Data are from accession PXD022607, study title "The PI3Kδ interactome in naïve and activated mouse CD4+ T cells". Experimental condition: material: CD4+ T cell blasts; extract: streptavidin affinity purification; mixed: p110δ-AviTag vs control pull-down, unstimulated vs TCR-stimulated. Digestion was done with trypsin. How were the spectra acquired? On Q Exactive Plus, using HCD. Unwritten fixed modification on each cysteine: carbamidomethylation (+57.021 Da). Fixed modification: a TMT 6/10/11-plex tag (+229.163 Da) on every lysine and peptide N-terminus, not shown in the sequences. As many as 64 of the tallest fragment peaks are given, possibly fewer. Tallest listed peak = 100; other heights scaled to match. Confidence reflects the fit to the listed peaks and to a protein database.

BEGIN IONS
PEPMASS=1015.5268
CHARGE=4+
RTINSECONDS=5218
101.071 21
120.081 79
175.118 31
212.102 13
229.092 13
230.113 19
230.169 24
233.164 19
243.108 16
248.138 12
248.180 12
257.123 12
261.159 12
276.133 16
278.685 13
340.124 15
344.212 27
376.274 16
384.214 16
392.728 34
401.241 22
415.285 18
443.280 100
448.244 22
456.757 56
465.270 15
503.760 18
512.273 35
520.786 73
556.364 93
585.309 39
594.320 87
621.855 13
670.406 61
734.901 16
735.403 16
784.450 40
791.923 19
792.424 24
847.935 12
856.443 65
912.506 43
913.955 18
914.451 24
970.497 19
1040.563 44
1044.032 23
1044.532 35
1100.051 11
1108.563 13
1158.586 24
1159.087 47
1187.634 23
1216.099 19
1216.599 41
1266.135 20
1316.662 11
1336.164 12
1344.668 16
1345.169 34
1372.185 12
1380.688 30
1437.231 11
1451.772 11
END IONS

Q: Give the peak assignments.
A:
mz,ion
101.071,imm Q
120.081,imm F
175.118,y1
212.102,int NP
229.092,int NN
230.113,int TQ
230.169,tag ion
233.164,int FL-CO
243.108,int NQ
248.138,int QF-CO
257.123,int QQ
261.159,int FL
276.133,int QF
344.212,b1
415.285,a2
443.280,b2
556.364,b3
585.309,y5
621.855,y10²⁺
670.406,b4
734.901,y12²⁺
735.403,y12²⁺ iso1
784.450,b5
791.923,y13²⁺
792.424,y13²⁺ iso1
847.935,y14-NH3²⁺
856.443,y14²⁺
912.506,b6
913.955,y15²⁺
914.451,y15²⁺ iso1
970.497,y16²⁺
1040.563,b7
1044.032,y17²⁺
1044.532,y17²⁺ iso1
1158.586,y19²⁺
1159.087,y19²⁺ iso1
1187.634,b8
1216.099,y20²⁺
1216.599,y20²⁺ iso1
1336.164,y23-NH3²⁺
1344.668,y23²⁺
1345.169,y23²⁺ iso1
1451.772,y12-NH3

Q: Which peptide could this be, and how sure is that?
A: NVLNNQQFLAGTVDTQFIDENPELFQLRPAQNR (almost certain, 99%)

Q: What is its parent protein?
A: Pyruvate carboxylase, mitochondrial (Pc, Q05920), residues 464 to 496; it is shared, with other genes numbering 1.